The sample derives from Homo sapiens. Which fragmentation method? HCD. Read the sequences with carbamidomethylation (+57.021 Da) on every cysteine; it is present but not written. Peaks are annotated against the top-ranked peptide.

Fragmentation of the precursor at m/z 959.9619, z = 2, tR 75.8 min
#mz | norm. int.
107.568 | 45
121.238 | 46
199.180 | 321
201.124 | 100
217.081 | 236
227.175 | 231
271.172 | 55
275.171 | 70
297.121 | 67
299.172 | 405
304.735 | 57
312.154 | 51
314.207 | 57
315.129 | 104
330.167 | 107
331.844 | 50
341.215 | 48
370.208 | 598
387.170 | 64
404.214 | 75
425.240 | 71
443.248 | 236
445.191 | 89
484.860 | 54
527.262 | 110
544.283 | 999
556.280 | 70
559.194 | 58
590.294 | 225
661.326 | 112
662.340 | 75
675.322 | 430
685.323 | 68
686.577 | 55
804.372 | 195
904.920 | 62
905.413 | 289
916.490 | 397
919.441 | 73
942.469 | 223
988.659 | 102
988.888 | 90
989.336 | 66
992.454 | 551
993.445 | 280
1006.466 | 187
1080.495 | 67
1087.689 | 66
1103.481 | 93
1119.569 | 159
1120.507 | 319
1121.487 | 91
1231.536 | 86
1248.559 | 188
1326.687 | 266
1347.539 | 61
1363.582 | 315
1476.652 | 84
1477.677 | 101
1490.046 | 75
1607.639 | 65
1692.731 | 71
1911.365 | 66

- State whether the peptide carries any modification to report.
  No.

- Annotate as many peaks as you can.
  544.283 y5
675.322 y6
804.372 y7
905.413 y8
992.454 y9
1120.507 y10
1248.559 y11
1363.582 y12
1476.652 y13
1692.731 y15
227.175 b2
314.207 b3
443.248 b4
527.262 y5-17
1103.481 y10-17
1231.536 y11-17
425.240 b4-18
199.180 a2
201.124 internal-LS
217.081 internal-SE
312.154 internal-LSE-18
330.167 internal-LSE
445.191 internal-SELD

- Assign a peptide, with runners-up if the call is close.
  #1 LLSELDQQSTEMPRTGN (99%)

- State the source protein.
  Double-stranded RNA-binding protein Staufen homolog 1 (STAU1, O95793), residues 552 to 568.

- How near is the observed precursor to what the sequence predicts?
  By calculation the m/z is 959.9624, which means an error of -0.5 ppm.

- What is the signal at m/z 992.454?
  Peak m/z 992.454 -> y9: the last 9 residues (STEMPRTGN), charge 1+.

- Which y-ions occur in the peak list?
  y5, y6, y7, y8, y9, y10, y11, y12, y13 and y15.